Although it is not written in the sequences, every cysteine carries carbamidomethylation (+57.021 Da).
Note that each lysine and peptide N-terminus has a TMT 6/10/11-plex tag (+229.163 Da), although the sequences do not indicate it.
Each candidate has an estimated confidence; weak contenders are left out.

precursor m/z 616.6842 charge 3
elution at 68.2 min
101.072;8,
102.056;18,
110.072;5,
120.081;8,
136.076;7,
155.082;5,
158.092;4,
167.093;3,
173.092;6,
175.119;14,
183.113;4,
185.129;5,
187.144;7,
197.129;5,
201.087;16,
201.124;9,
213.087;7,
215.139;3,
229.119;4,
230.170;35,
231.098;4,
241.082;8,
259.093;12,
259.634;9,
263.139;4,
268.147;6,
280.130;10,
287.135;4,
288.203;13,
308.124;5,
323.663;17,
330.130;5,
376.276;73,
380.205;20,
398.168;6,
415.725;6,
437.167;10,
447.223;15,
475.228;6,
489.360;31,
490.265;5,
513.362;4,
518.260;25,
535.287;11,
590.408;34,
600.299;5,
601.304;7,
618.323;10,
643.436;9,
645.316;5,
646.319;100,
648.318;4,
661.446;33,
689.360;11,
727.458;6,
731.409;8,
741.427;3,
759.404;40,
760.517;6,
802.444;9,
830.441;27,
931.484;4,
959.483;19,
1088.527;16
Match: GCAQLAEEVATLK, 99%
PTMs: only the fixed ones; Elemental formula: C74[13C]8H140N18[15N]2O25S; Error: +4.3 ppm; Bond coverage: 11 of 12; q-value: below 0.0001; Precursor neutral mass: 1847.031 Da
Fragment assignments:
* 646.319 = b4
* 376.276 = y1
* 759.404 = b5
* 230.170 = intact tag
* 590.408 = y3
* 661.446 = y4
* 489.360 = y2
* 830.441 = b6
* 518.260 = b3
* 959.483 = b7
* 102.056 = imm E
* 201.087 = int. AE
* 1088.527 = b8
* 447.223 = b2
* 259.093 = int. EE
* 618.323 = a4
* 201.124 = int. EV-CO
* 802.444 = a6
* 643.436 = y4-H2O
* 731.409 = a5
* 241.082 = int. EE-H2O
* 101.072 = imm Q
* 187.144 = int. TL-CO
* 173.092 = int. AT
* 760.517 = y5
* 490.265 = a3
* 155.082 = int. AT-H2O
* 330.130 = int. AEE
* 197.129 = int. TL-H2O
* 185.129 = int. LA
* 229.119 = int. EV
* 931.484 = a7
* 231.098 = int. EE-CO
* 215.139 = int. TL

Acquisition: Derived from Mus musculus. The protease used was trypsin. Acquired on Q Exactive HF.